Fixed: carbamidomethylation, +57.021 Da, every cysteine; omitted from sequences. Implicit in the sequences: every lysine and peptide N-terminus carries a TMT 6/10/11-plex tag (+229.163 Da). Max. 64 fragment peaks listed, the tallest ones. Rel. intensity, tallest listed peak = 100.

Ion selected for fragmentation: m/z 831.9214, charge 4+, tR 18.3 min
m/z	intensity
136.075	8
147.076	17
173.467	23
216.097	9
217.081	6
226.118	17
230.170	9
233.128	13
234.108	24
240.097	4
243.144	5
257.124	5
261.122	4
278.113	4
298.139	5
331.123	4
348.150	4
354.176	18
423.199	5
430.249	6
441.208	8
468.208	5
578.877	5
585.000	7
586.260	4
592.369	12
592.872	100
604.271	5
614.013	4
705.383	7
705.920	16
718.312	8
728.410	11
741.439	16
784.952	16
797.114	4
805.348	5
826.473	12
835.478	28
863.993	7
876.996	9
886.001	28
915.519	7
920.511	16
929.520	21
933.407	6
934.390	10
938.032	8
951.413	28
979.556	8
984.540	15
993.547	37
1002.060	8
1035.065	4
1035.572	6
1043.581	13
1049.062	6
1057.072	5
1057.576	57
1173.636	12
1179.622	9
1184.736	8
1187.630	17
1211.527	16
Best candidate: AELGQVKPEASTTSQQPYPQQSYNSQ
Match confidence: 0.99
Formula: C138[13C]8H228N36[15N]2O50 | Theoretical neutral mass: 3323.6676 Da | Precursor error: -3.3 ppm | Bond coverage: 15 of 25 | From protein: MARVEL domain-containing protein (CTHT_0037710, G0S864) | Protein positions: 161-186 | Protein's organism: Chaetomium thermophilum | Order not fixed by the main ion series: A1-E2, L3-Q5, V6-K7, P8-E9, P17-Y18, P19-Y23
Labelled peaks: 592.872 b7^2+; 1057.576 b16^2+; 993.547 b15^2+; 951.413 y8; 835.478 b12^2+; 886.001 b13^2+; 234.108 y2; 929.520 b14^2+; 354.176 int(QQP); 226.118 int(QP); 147.076 y1; 1187.630 b18^2+; 920.511 b14-18^2+; 784.952 b11^2+; 741.439 b10^2+; 1211.527 y10; 705.920 b9^2+; 984.540 b15-18^2+; 233.128 int(PY-28); 826.473 b12-18^2+; 728.410 b5; 934.390 y8-17; 876.996 b13-18^2+; 216.097 y2-18; 230.170 tag ion; 718.312 int(PQQSYN); 136.075 immonium Y; 441.208 int(SQQP); 1184.736 b7; 1049.062 b16-17^2+; 217.081 y2-17; 430.249 b2; 933.407 y8-18; 257.124 int(QQ); 604.271 int(PQQSY); 298.139 int(PEA); 331.123 y3-17; 348.150 y3; 261.122 int(PY); 278.113 int(YN)

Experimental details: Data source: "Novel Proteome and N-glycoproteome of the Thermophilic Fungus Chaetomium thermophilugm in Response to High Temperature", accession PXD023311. The sample material stems from Thermochaetoides thermophila. Experimental condition: strain: CGMCC 3.17990; material: mycelium; medium: CCM medium; time: 3 days growth; temperature: 30, 50 and 55 °C mixed in one TMT set; fraction: 17. Proteins were digested with trypsin. The measurements used Q Exactive Plus as the mass spectrometer and HCD for fragmentation.